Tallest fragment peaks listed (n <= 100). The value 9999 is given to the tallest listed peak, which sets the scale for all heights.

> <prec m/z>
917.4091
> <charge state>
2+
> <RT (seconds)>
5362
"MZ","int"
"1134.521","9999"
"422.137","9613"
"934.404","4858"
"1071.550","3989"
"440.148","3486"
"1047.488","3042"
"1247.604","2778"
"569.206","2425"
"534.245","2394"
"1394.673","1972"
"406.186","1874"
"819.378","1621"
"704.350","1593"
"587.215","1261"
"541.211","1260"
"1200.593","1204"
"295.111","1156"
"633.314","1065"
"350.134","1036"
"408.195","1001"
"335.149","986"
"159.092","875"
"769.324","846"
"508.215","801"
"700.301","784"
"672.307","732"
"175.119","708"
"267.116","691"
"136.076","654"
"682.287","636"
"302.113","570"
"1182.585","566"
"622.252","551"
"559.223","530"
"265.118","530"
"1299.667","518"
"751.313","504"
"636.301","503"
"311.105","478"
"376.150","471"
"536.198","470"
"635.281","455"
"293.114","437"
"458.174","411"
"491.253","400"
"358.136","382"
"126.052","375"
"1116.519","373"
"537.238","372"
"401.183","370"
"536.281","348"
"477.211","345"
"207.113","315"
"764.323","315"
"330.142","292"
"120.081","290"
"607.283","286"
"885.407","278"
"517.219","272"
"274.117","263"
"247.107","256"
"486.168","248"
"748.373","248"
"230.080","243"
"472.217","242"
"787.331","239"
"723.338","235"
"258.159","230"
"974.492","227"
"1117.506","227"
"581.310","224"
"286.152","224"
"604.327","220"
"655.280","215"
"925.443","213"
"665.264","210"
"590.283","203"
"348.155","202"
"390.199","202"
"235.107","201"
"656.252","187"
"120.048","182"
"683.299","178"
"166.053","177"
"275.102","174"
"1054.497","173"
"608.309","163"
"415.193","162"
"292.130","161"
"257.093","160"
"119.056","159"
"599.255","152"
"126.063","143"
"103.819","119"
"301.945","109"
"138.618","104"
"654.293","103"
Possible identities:
#1 EYM[+15.9949]FLSIDDAVQAC[+57.0215]R (near certain)
Theoretical neutral mass: 1832.8073 Da | Share of listed intensity explained: 73% | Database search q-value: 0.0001 | Observed mass: 1832.804 Da
Assignments: 120.081 imm. F, 136.076 imm. Y, 175.119 y1, 265.118 a2, 267.116 internal-M[+15.9949]F-CO, 275.102 b2-H2O, 293.114 b2, 295.111 internal-M[+15.9949]F, 311.105 internal-YM[+15.9949], 335.149 y2, 376.150 b3-CH4SO, 401.183 y7-H2O²⁺, 406.186 y3, 408.195 internal-M[+15.9949]FL, 422.137 b3-H2O, 440.148 b3, 458.174 internal-YM[+15.9949]F, 517.219 y4-NH3, 534.245 y4, 559.223 a4, 569.206 b4-H2O, 587.215 b4, 633.314 y5, 636.301 b5-CH4SO, 672.307 a5, 682.287 b5-H2O, 700.301 b5, 704.350 y6, 723.338 b6-CH4SO, 769.324 b6-H2O, 787.331 b6, 819.378 y7, 885.407 prec-CH4SO²⁺, 934.404 y8, 1047.488 y9, 1116.519 y10-H2O, 1134.521 y10, 1247.604 y11, 1394.673 y12
Another precursor seems to contribute: AYDWVEPPC[+57.0215]IITQDK (2+), giving 235.107 b2, 350.134 b3, 390.199 y3, 604.327 y5, 635.281 b5, 764.323 b6, 974.492 y8, 1071.550 y9, 1200.593 y10, 1299.667 y11

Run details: The sample was sourced from Arabidopsis thaliana. Conditions of this sample: strain: Columbia-0; genotype: wild type. Protein cleavage by trypsin. The measurements used Q Exactive HF as the mass spectrometer and HCD for fragmentation.